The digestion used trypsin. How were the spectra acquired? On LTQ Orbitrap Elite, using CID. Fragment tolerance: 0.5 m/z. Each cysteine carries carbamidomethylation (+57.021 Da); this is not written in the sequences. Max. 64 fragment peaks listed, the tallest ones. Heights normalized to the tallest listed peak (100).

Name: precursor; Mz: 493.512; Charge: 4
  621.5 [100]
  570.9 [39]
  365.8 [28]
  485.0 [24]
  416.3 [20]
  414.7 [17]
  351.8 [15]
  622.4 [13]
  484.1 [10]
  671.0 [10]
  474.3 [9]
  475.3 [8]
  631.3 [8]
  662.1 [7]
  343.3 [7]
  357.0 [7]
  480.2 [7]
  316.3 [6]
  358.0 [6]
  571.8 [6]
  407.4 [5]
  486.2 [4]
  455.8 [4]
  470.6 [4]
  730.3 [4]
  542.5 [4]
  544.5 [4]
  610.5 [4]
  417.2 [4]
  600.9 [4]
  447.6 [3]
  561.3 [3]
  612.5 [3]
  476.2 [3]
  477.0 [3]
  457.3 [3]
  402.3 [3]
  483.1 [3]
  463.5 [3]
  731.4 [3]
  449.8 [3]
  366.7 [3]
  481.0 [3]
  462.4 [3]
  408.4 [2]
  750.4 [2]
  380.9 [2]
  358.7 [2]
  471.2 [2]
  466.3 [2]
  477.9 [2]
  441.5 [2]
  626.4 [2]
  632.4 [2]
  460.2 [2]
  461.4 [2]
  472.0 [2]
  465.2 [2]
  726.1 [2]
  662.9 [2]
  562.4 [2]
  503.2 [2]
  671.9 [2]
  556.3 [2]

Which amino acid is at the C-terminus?
R = arginine.

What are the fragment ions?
{"y5": 561.3, "y10++": 570.9, "y11++ +T": 621.5, "y11+++": 414.7, "y12++ +V": 671.0, "b3 +SRV": 343.3, "b5 +CQ": 631.3, "b6 +V": 730.3, "b6++": 365.8, "b7++ +T": 416.3, "y5 iso1": 562.4, "b5 iso1": 632.4}

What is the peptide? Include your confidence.
SRVCQVTGK[Acetyl]RPVTGNNR, 99%

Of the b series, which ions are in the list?
b3, b5, b6 and b7.